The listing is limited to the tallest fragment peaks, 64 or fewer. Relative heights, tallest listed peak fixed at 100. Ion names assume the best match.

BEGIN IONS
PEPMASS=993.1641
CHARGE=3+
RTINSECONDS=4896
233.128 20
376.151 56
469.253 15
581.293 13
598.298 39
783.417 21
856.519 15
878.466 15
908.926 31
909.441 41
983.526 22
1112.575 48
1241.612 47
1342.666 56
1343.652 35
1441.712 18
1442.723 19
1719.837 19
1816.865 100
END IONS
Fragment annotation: int(PYD) at 376.151, y3 at 469.253, y4 at 598.298, y5 at 783.417, y14++ at 908.926, y7 at 983.526, y8 at 1112.575, y9 at 1241.612, y10 at 1342.666, y11 at 1441.712, y11 isotope at 1442.723, y13 at 1719.837, y14 at 1816.865
Putative peptide: SPPYTAFLGNLPYDVTEESIK(+57.02)EFFR
P(correct): 0.35
Close rivals: other (0.65)
Observed mass: 2976.470 Da

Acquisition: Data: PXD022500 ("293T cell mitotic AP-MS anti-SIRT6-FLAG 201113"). The specimen is from Homo sapiens. Sample details: strain: HEK293T; material: cells; treatment: paclitaxel (mitotic arrest); time: mitosis; medium: DMEM with 10% fetal bovine serum; extract: anti-FLAG immunoprecipitation, in-gel digest. Proteolysis: trypsin. These are HCD spectra acquired on Q Exactive HF.